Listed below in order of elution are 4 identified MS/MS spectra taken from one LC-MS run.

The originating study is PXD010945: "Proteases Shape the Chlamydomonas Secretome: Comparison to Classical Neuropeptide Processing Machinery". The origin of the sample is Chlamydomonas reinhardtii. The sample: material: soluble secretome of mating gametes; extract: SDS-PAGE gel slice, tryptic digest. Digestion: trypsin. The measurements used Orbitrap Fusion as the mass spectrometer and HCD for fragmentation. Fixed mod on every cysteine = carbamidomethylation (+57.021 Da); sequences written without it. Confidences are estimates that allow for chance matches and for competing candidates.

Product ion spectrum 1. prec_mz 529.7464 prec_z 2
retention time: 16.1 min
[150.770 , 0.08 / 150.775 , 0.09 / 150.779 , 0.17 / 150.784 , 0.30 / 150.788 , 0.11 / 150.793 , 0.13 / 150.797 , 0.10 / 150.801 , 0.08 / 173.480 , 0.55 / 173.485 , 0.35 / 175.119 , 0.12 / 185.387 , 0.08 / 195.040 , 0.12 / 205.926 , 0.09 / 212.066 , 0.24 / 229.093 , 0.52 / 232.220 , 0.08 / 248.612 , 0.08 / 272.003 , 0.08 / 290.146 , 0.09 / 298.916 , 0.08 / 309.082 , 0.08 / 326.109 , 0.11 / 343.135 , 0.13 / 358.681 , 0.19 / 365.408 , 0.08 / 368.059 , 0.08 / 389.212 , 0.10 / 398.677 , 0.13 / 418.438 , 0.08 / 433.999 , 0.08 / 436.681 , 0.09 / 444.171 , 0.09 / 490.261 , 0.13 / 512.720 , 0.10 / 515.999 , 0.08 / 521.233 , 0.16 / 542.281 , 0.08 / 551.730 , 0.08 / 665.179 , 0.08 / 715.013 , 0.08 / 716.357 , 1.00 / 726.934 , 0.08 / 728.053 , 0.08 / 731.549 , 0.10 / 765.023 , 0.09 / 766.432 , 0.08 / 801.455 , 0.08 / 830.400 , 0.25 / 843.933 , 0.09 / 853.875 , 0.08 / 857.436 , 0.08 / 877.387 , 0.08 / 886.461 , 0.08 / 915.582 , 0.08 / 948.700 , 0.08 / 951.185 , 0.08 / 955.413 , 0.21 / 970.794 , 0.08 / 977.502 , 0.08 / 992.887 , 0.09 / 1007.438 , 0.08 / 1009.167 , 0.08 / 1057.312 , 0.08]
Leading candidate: NNNPETVDR (near certain)
Share of listed intensity explained: 35%; Source protein: ADP-ribosylglycohydrolase (CHLRE_16g674700v5, A0A2K3CVH3)
Peak identities:
[150.770 , 0.08 [unknown] / 150.775 , 0.09 [unknown] / 150.779 , 0.17 [unknown] / 150.784 , 0.30 [unknown] / 150.788 , 0.11 [unknown] / 150.793 , 0.13 [unknown] / 150.797 , 0.10 [unknown] / 150.801 , 0.08 [unknown] / 173.480 , 0.55 [unknown] / 173.485 , 0.35 [unknown] / 175.119 , 0.12 [y1] / 185.387 , 0.08 [unknown] / 195.040 , 0.12 [unknown] / 205.926 , 0.09 [unknown] / 212.066 , 0.24 [b2-NH3] / 229.093 , 0.52 [b2] / 232.220 , 0.08 [unknown] / 248.612 , 0.08 [unknown] / 272.003 , 0.08 [unknown] / 290.146 , 0.09 [y2] / 298.916 , 0.08 [unknown] / 309.082 , 0.08 [unknown] / 326.109 , 0.11 [b3-NH3] / 343.135 , 0.13 [b3] / 358.681 , 0.19 [y6(2+)] / 365.408 , 0.08 [unknown] / 368.059 , 0.08 [unknown] / 389.212 , 0.10 [y3] / 398.677 , 0.13 [unknown] / 418.438 , 0.08 [unknown] / 433.999 , 0.08 [unknown] / 436.681 , 0.09 [unknown] / 444.171 , 0.09 [unknown] / 490.261 , 0.13 [y4] / 512.720 , 0.10 [unknown] / 515.999 , 0.08 [unknown] / 521.233 , 0.16 [precursor-NH3(2+)] / 542.281 , 0.08 [unknown] / 551.730 , 0.08 [unknown] / 665.179 , 0.08 [unknown] / 715.013 , 0.08 [unknown] / 716.357 , 1.00 [y6] / 726.934 , 0.08 [unknown] / 728.053 , 0.08 [unknown] / 731.549 , 0.10 [unknown] / 765.023 , 0.09 [unknown] / 766.432 , 0.08 [unknown] / 801.455 , 0.08 [unknown] / 830.400 , 0.25 [y7] / 843.933 , 0.09 [unknown] / 853.875 , 0.08 [unknown] / 857.436 , 0.08 [unknown] / 877.387 , 0.08 [unknown] / 886.461 , 0.08 [unknown] / 915.582 , 0.08 [unknown] / 948.700 , 0.08 [unknown] / 951.185 , 0.08 [unknown] / 955.413 , 0.21 [unknown] / 970.794 , 0.08 [unknown] / 977.502 , 0.08 [unknown] / 992.887 , 0.09 [unknown] / 1007.438 , 0.08 [unknown] / 1009.167 , 0.08 [unknown] / 1057.312 , 0.08 [unknown]]

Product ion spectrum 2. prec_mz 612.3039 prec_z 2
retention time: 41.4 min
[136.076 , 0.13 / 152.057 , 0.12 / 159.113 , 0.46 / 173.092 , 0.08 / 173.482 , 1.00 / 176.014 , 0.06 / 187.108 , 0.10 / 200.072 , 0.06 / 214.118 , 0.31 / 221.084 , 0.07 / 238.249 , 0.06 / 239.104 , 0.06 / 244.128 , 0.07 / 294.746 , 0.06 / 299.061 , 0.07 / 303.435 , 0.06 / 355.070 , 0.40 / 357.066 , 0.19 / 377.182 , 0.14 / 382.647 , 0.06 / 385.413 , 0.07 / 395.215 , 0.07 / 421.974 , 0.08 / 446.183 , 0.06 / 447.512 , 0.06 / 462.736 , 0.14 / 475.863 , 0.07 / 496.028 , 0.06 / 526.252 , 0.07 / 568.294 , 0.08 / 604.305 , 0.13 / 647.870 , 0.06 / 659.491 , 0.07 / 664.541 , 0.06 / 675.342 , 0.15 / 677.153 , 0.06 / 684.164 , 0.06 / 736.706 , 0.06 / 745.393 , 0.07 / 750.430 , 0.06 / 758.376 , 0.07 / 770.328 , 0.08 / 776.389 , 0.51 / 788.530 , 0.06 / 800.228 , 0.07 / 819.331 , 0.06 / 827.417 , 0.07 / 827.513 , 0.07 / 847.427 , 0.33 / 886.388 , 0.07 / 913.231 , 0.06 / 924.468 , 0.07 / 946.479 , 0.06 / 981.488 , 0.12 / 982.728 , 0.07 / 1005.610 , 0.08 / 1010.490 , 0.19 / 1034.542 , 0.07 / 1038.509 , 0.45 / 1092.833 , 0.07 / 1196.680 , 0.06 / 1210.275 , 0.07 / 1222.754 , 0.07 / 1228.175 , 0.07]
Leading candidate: VNYATATADAAR (very likely)
Share of listed intensity explained: 25%; Source protein: Uncharacterized protein (CHLRE_16g651500v5, A8J9F7)
Peak identities:
[136.076 , 0.13 [Y immonium] / 152.057 , 0.12 [unknown] / 159.113 , 0.46 [unknown] / 173.092 , 0.08 [unknown] / 173.482 , 1.00 [unknown] / 176.014 , 0.06 [unknown] / 187.108 , 0.10 [unknown] / 200.072 , 0.06 [unknown] / 214.118 , 0.31 [b2] / 221.084 , 0.07 [unknown] / 238.249 , 0.06 [unknown] / 239.104 , 0.06 [unknown] / 244.128 , 0.07 [ATA internal] / 294.746 , 0.06 [unknown] / 299.061 , 0.07 [unknown] / 303.435 , 0.06 [unknown] / 355.070 , 0.40 [unknown] / 357.066 , 0.19 [unknown] / 377.182 , 0.14 [b3] / 382.647 , 0.06 [unknown] / 385.413 , 0.07 [unknown] / 395.215 , 0.07 [unknown] / 421.974 , 0.08 [unknown] / 446.183 , 0.06 [unknown] / 447.512 , 0.06 [unknown] / 462.736 , 0.14 [unknown] / 475.863 , 0.07 [unknown] / 496.028 , 0.06 [unknown] / 526.252 , 0.07 [unknown] / 568.294 , 0.08 [unknown] / 604.305 , 0.13 [y6] / 647.870 , 0.06 [unknown] / 659.491 , 0.07 [unknown] / 664.541 , 0.06 [unknown] / 675.342 , 0.15 [y7] / 677.153 , 0.06 [unknown] / 684.164 , 0.06 [unknown] / 736.706 , 0.06 [unknown] / 745.393 , 0.07 [unknown] / 750.430 , 0.06 [unknown] / 758.376 , 0.07 [y8-H2O] / 770.328 , 0.08 [unknown] / 776.389 , 0.51 [y8] / 788.530 , 0.06 [unknown] / 800.228 , 0.07 [unknown] / 819.331 , 0.06 [unknown] / 827.417 , 0.07 [unknown] / 827.513 , 0.07 [unknown] / 847.427 , 0.33 [y9] / 886.388 , 0.07 [unknown] / 913.231 , 0.06 [unknown] / 924.468 , 0.07 [unknown] / 946.479 , 0.06 [unknown] / 981.488 , 0.12 [unknown] / 982.728 , 0.07 [unknown] / 1005.610 , 0.08 [unknown] / 1010.490 , 0.19 [y10] / 1034.542 , 0.07 [unknown] / 1038.509 , 0.45 [unknown] / 1092.833 , 0.07 [unknown] / 1196.680 , 0.06 [unknown] / 1210.275 , 0.07 [unknown] / 1222.754 , 0.07 [unknown] / 1228.175 , 0.07 [unknown]]

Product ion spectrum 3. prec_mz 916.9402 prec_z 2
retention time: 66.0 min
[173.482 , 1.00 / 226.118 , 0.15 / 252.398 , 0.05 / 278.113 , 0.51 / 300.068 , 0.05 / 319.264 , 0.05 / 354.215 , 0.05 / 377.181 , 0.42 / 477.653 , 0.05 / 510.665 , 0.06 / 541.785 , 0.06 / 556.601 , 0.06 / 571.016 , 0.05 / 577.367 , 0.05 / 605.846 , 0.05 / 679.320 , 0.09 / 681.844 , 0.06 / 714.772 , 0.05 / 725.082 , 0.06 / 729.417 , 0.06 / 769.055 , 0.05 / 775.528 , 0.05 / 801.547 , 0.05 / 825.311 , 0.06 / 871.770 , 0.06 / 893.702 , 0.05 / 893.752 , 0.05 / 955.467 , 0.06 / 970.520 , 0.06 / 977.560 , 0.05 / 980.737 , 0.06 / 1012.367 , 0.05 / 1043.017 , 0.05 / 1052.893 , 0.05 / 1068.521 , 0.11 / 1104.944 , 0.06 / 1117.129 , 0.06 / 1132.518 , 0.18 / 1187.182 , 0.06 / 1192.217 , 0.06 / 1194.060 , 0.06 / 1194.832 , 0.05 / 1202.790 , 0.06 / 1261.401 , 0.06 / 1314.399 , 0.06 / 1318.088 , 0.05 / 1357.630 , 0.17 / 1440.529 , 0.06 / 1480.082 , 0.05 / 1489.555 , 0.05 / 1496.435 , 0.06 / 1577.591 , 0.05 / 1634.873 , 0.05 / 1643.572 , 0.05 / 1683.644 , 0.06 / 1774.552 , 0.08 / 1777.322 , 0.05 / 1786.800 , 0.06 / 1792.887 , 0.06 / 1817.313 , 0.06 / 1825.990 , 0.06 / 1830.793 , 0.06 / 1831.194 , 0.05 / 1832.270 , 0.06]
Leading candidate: YNVVPQPGSPEEEM[+15.9949]LK (very likely)
Share of listed intensity explained: 26%; Source protein: Coproporphyrinogen III oxidase isoform CPX2 (CPX2, Q4U0V8)
Peak identities:
[173.482 , 1.00 [unknown] / 226.118 , 0.15 [unknown] / 252.398 , 0.05 [unknown] / 278.113 , 0.51 [b2] / 300.068 , 0.05 [unknown] / 319.264 , 0.05 [unknown] / 354.215 , 0.05 [unknown] / 377.181 , 0.42 [b3] / 477.653 , 0.05 [unknown] / 510.665 , 0.06 [unknown] / 541.785 , 0.06 [unknown] / 556.601 , 0.06 [unknown] / 571.016 , 0.05 [unknown] / 577.367 , 0.05 [unknown] / 605.846 , 0.05 [unknown] / 679.320 , 0.09 [y12(2+)] / 681.844 , 0.06 [unknown] / 714.772 , 0.05 [unknown] / 725.082 , 0.06 [unknown] / 729.417 , 0.06 [unknown] / 769.055 , 0.05 [unknown] / 775.528 , 0.05 [unknown] / 801.547 , 0.05 [unknown] / 825.311 , 0.06 [unknown] / 871.770 , 0.06 [unknown] / 893.702 , 0.05 [unknown] / 893.752 , 0.05 [unknown] / 955.467 , 0.06 [unknown] / 970.520 , 0.06 [unknown] / 977.560 , 0.05 [unknown] / 980.737 , 0.06 [unknown] / 1012.367 , 0.05 [unknown] / 1043.017 , 0.05 [unknown] / 1052.893 , 0.05 [unknown] / 1068.521 , 0.11 [y10-CH4SO] / 1104.944 , 0.06 [unknown] / 1117.129 , 0.06 [unknown] / 1132.518 , 0.18 [y10] / 1187.182 , 0.06 [unknown] / 1192.217 , 0.06 [unknown] / 1194.060 , 0.06 [unknown] / 1194.832 , 0.05 [unknown] / 1202.790 , 0.06 [unknown] / 1261.401 , 0.06 [unknown] / 1314.399 , 0.06 [unknown] / 1318.088 , 0.05 [unknown] / 1357.630 , 0.17 [y12] / 1440.529 , 0.06 [unknown] / 1480.082 , 0.05 [unknown] / 1489.555 , 0.05 [unknown] / 1496.435 , 0.06 [unknown] / 1577.591 , 0.05 [unknown] / 1634.873 , 0.05 [unknown] / 1643.572 , 0.05 [unknown] / 1683.644 , 0.06 [unknown] / 1774.552 , 0.08 [unknown] / 1777.322 , 0.05 [unknown] / 1786.800 , 0.06 [unknown] / 1792.887 , 0.06 [unknown] / 1817.313 , 0.06 [unknown] / 1825.990 , 0.06 [unknown] / 1830.793 , 0.06 [unknown] / 1831.194 , 0.05 [unknown] / 1832.270 , 0.06 [unknown]]

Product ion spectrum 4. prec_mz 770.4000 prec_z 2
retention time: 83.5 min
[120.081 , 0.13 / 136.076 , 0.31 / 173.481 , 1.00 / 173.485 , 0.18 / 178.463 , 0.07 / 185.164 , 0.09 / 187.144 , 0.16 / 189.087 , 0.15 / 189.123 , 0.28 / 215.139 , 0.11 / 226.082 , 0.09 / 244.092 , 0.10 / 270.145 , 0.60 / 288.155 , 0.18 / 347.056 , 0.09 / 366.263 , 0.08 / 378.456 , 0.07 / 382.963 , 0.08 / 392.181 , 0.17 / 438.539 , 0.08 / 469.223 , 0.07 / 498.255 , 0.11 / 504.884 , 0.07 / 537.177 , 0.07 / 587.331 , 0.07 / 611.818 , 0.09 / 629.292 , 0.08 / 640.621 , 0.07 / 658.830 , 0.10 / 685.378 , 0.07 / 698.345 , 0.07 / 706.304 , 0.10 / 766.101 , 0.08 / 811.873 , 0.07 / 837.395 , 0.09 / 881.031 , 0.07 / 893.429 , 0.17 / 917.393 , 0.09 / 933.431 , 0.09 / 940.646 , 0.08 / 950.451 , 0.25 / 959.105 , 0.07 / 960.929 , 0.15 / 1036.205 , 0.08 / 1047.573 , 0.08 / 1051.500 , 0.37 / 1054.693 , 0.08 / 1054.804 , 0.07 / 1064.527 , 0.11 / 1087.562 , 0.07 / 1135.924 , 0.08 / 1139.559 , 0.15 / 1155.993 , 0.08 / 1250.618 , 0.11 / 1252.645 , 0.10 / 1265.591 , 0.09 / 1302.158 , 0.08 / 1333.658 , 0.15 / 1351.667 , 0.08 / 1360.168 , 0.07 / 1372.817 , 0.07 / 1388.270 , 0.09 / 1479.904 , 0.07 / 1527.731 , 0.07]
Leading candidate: STVINLDKESYTLG (very likely)
Share of listed intensity explained: 27%; Source protein: NADP-dependent glyceraldehyde-3-phosphate dehydrogenase (CHLRE_12g556600v5, A0A2K3D5S6)
Peak identities:
[120.081 , 0.13 [unknown] / 136.076 , 0.31 [Y immonium] / 173.481 , 1.00 [unknown] / 173.485 , 0.18 [unknown] / 178.463 , 0.07 [unknown] / 185.164 , 0.09 [unknown] / 187.144 , 0.16 [unknown] / 189.087 , 0.15 [b2] / 189.123 , 0.28 [y2] / 215.139 , 0.11 [unknown] / 226.082 , 0.09 [unknown] / 244.092 , 0.10 [unknown] / 270.145 , 0.60 [b3-H2O] / 288.155 , 0.18 [b3] / 347.056 , 0.09 [unknown] / 366.263 , 0.08 [unknown] / 378.456 , 0.07 [unknown] / 382.963 , 0.08 [unknown] / 392.181 , 0.17 [unknown] / 438.539 , 0.08 [unknown] / 469.223 , 0.07 [unknown] / 498.255 , 0.11 [b5-NH3] / 504.884 , 0.07 [unknown] / 537.177 , 0.07 [unknown] / 587.331 , 0.07 [unknown] / 611.818 , 0.09 [unknown] / 629.292 , 0.08 [unknown] / 640.621 , 0.07 [unknown] / 658.830 , 0.10 [unknown] / 685.378 , 0.07 [unknown] / 698.345 , 0.07 [unknown] / 706.304 , 0.10 [unknown] / 766.101 , 0.08 [unknown] / 811.873 , 0.07 [unknown] / 837.395 , 0.09 [unknown] / 881.031 , 0.07 [unknown] / 893.429 , 0.17 [unknown] / 917.393 , 0.09 [unknown] / 933.431 , 0.09 [unknown] / 940.646 , 0.08 [unknown] / 950.451 , 0.25 [unknown] / 959.105 , 0.07 [unknown] / 960.929 , 0.15 [unknown] / 1036.205 , 0.08 [unknown] / 1047.573 , 0.08 [unknown] / 1051.500 , 0.37 [unknown] / 1054.693 , 0.08 [unknown] / 1054.804 , 0.07 [unknown] / 1064.527 , 0.11 [unknown] / 1087.562 , 0.07 [b10] / 1135.924 , 0.08 [unknown] / 1139.559 , 0.15 [y10] / 1155.993 , 0.08 [unknown] / 1250.618 , 0.11 [b11] / 1252.645 , 0.10 [y11] / 1265.591 , 0.09 [unknown] / 1302.158 , 0.08 [unknown] / 1333.658 , 0.15 [b12-H2O] / 1351.667 , 0.08 [b12] / 1360.168 , 0.07 [unknown] / 1372.817 , 0.07 [unknown] / 1388.270 , 0.09 [unknown] / 1479.904 , 0.07 [unknown] / 1527.731 , 0.07 [unknown]]